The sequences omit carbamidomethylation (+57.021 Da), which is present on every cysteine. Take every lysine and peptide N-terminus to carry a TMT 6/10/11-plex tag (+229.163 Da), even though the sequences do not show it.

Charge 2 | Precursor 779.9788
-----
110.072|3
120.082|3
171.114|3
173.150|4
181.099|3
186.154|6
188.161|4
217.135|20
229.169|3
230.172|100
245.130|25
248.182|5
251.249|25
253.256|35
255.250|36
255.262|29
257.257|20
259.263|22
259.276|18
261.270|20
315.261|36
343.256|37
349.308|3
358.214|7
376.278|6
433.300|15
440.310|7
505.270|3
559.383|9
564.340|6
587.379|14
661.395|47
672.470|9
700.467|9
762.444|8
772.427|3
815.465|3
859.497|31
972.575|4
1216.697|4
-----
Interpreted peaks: y1 = 376.278 | y2 = 433.300 | y3 = 564.340 | y4 = 661.395 | y5 = 762.444 | y6 = 859.497 | y7 = 972.575 | y9 = 1216.697 | b1 = 343.256 | b2 = 440.310 | b3 = 587.379 | b4 = 700.467 | a1 = 315.261 | a3 = 559.383 | a4 = 672.470 | internal-PFL = 358.214 | Imm-F = 120.082 | whole tag = 230.172
Plausible peptides:
#1 LPFLPTPMGK | 0.99
Formula: C69[13C]8H125N13[15N]2O16S; Calculated monoisotopic mass: 1557.9359 Da; Precursor mass error: +4.6 ppm; Intensity explained: 55%; Bond coverage: 9 of 9

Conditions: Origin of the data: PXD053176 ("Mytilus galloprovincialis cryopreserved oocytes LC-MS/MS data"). Source species: Mytilus galloprovincialis. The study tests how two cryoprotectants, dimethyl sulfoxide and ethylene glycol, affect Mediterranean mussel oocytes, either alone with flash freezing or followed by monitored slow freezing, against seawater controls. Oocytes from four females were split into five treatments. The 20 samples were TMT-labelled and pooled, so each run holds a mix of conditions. The sample: material: oocytes; multiplexed conditions: seawater control, DMSO 1.5 M, ethylene glycol 1.5 M, each cryoprotectant with flash freezing or monitored slow freezing; fraction: 8. Protein cleavage by trypsin. The experiment used LTQ Orbitrap Elite as its mass spectrometer.